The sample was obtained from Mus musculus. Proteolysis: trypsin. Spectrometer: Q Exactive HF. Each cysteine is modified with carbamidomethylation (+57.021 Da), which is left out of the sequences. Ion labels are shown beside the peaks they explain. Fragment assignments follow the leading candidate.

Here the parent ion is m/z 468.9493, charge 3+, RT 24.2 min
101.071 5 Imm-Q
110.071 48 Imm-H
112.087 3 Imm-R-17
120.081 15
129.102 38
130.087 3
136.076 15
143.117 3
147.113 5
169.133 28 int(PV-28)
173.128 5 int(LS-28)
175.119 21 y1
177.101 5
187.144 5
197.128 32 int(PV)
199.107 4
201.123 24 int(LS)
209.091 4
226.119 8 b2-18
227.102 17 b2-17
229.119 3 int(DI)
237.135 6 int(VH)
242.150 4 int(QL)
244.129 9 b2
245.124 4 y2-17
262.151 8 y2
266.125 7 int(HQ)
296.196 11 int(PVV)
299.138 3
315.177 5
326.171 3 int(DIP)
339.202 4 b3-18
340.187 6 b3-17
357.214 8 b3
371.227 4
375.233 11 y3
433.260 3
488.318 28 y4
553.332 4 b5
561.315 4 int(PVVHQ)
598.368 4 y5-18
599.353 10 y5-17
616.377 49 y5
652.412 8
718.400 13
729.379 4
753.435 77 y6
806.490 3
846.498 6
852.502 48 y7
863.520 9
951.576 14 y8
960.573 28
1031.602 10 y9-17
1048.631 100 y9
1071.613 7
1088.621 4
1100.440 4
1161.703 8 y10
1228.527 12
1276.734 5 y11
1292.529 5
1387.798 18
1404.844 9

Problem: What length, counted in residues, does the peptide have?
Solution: Length: 12 residues.

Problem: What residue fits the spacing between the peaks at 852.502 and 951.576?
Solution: Spacing 99.074 -> valine (V), residue mass 99.068.

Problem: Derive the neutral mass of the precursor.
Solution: It is 1403.826 Da, since (m/z − 1.00728) × 3 gives that value.

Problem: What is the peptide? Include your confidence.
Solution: KDIPVVHQLLSR
Certainty: almost certain
Other possibilities: none

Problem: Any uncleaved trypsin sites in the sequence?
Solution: The enzyme failed to cut after K1, giving a count of 1.

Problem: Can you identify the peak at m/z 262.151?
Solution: The ion at m/z 262.151 is y2, corresponding to the last 2 residues (SR), charge 1+.

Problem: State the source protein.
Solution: Glycylpeptide N-tetradecanoyltransferase 1 (Nmt1, O70310), residues 344 to 355.